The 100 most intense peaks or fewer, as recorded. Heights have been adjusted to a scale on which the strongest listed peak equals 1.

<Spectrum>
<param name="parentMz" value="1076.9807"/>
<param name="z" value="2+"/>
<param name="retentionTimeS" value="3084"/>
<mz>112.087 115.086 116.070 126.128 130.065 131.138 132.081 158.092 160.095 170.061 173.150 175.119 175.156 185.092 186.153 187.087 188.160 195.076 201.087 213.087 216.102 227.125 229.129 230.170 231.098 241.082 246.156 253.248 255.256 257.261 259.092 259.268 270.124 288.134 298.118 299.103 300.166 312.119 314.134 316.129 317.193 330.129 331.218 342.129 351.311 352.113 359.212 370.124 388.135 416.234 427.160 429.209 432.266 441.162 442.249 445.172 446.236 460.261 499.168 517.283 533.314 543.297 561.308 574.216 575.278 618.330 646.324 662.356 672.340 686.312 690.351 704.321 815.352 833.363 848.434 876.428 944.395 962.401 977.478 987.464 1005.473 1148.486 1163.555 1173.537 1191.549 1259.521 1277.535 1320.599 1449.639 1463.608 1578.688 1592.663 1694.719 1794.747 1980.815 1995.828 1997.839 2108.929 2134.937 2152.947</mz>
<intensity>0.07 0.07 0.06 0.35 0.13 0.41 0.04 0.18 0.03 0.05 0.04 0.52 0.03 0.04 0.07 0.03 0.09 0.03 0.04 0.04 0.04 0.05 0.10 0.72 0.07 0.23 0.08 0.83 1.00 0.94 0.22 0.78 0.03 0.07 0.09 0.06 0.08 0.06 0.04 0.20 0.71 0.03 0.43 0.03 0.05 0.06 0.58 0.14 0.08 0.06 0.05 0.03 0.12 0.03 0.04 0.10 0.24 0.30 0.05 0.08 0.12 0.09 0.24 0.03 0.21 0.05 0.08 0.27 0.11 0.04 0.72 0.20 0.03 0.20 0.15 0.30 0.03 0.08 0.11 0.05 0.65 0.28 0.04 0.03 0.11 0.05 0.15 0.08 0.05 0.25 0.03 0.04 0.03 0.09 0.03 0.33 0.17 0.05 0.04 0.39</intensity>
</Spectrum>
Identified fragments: 175.119 y1, 246.156 y2, 317.193 y3, 446.236 y4, 575.278 y5, 704.321 y6, 833.363 y7, 962.401 y8, 1148.486 y9, 1277.535 y10, 1463.608 y11, 1592.663 y12, 1794.747 y14, 359.212 b1, 460.261 b2, 561.308 b3, 690.351 b4, 876.428 b5, 1005.473 b6, 1191.549 b7, 1320.599 b8, 1449.639 b9, 1578.688 b10, 158.092 y1-NH3, 229.129 y2-NH3, 300.166 y3-NH3, 429.209 y4-NH3, 686.312 y6-H2O, 815.352 y7-H2O, 944.395 y8-H2O, 1259.521 y10-H2O, 442.249 b2-H2O, 543.297 b3-H2O, 672.340 b4-H2O, 987.464 b6-H2O, 1173.537 b7-H2O, 331.218 a1, 432.266 a2, 533.314 a3, 662.356 a4, 848.434 a5, 977.478 a6, 1163.555 a7, 2152.947 parent, 201.087 int EA, 213.087 int TE-H2O, 231.098 int TE, 241.082 int EE-H2O, 259.092 int EE, 288.134 int EW-CO, 298.118 int EW-H2O, 312.119 int EEA-H2O, 316.129 int EW, 330.129 int EEA, 370.124 int EEE-H2O, 388.135 int EEE, 427.160 int EWE-H2O, 445.172 int EWE, 574.216 int EWEE, 112.087 R-NH3 immonium, 230.170 cleaved tag, 126.128 tag reporter, 131.138 tag reporter
Best candidate: [+229.1629]-ETTEWEWEEEEEAAR [99%]
Calculated mass: 2151.9436 Da; Intensity explained: 67%; Protein: Cupin type-1 domain-containing protein (KIW84_024656, A0A9D5BCZ9); Protein positions: 778-792; Observed mass: 2151.947 Da

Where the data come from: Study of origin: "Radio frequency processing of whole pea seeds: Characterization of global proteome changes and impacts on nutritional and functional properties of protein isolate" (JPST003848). The sample was prepared from Lathyrus oleraceus subsp. oleraceus. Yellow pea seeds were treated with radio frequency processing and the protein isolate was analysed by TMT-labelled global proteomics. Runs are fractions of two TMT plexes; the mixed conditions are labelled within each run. Enzymatic digestion was performed using trypsin. Instrument used: Q Exactive.